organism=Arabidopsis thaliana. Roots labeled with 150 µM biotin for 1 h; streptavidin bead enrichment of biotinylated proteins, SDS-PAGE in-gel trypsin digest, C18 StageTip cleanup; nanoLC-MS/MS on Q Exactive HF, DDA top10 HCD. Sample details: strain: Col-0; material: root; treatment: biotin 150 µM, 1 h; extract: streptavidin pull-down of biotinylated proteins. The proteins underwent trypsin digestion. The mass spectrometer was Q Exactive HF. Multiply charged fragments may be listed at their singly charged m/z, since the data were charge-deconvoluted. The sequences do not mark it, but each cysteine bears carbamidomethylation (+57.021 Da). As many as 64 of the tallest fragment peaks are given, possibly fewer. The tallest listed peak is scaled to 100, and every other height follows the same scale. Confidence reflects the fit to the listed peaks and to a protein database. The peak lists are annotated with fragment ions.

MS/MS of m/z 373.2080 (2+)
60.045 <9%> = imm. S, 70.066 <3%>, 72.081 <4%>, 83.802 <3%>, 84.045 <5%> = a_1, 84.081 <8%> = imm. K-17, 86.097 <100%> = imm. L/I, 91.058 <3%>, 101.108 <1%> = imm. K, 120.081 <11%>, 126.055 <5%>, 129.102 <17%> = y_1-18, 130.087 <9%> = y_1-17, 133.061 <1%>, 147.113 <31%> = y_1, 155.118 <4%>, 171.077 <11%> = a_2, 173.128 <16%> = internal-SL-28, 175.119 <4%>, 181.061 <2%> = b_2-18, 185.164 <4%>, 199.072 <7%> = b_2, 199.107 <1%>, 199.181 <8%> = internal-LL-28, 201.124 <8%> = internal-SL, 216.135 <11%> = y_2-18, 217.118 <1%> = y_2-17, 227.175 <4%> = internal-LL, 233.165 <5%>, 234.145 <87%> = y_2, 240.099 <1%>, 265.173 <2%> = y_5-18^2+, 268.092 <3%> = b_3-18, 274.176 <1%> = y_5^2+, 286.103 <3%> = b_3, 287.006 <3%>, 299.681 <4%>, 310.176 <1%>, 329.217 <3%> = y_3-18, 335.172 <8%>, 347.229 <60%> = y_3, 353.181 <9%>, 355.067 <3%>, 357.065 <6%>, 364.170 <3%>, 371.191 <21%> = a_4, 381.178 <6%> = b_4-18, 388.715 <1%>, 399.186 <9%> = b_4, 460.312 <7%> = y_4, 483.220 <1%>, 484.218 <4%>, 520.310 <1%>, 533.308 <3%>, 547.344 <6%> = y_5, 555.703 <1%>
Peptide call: [-17.0265]-QSSLLSK
Assignment confidence: 99%
Chemical formula: C32H56N8O12
Calculated monoisotopic mass: 744.4018 Da
Bond coverage: 5 of 6
Measured neutral mass: 744.401 Da